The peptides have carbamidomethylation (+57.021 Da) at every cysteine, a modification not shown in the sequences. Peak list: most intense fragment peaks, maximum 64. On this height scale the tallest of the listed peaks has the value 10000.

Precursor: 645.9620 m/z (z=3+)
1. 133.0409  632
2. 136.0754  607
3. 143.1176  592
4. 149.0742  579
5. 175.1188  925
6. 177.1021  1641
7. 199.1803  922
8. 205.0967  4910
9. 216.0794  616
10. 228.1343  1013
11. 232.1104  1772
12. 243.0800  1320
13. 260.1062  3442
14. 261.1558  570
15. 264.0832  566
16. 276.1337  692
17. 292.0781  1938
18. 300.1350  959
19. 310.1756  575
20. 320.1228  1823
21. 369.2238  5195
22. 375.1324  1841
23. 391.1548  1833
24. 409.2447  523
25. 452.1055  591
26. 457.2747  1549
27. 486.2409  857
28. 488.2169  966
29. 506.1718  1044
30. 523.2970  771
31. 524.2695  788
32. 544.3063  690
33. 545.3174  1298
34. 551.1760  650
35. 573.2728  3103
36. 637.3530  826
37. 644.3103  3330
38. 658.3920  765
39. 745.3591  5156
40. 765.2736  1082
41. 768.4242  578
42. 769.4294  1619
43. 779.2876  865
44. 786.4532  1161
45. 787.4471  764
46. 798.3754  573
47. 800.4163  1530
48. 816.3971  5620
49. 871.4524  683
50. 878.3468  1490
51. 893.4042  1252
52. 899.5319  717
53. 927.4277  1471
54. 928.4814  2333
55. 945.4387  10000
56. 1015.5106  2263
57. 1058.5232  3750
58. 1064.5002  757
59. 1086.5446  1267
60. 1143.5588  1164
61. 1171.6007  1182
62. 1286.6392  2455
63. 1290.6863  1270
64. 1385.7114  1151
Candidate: VCMCVDLIEATASSHSR (almost certain)
Mods: only the fixed ones | Elemental formula: C77H130N24O28S3 | Theoretical neutral mass: 1934.8649 Da | Error: -0.4 ppm | Matched intensity: 50% | Cleavages seen: 12 of 16 | Protein match: ATP-dependent 6-phosphofructokinase (SMACR_01314, A0A8S8ZWE2) | Species: Sordaria macrospora | Observed mass: 1934.864 Da | Order not fixed by the main ion series: V1-C2, M3-C4, S14-S16
Peak assignments:
m/z 175.12: y1+
m/z 486.24: y4+
m/z 573.27: y5+
m/z 644.31: y6+
m/z 745.36: y7+
m/z 816.40: y8+
m/z 945.44: y9+
m/z 1058.52: y10+
m/z 1171.60: y11+
m/z 1286.64: y12+
m/z 1385.71: y13+
m/z 260.11: b2+
m/z 551.18: b4+
m/z 765.27: b6+
m/z 927.43: y9-H2O+
m/z 232.11: a2+
m/z 264.08: CM-CO internal
m/z 292.08: CM internal
m/z 375.13: CVD internal
m/z 452.11: CMC internal
m/z 488.22: CVDL internal
m/z 506.17: MCVD internal

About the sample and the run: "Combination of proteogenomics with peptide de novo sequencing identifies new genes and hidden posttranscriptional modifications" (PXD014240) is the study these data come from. Sample from Sordaria macrospora. Recorded for this sample: strain: R19027 (wild type); genotype: wild type; genome: PRJNA391581; material: mycelium; time: 7 days; medium: BMM liquid medium; method: trypsin digestion, pH 8. Digestion enzyme: trypsin.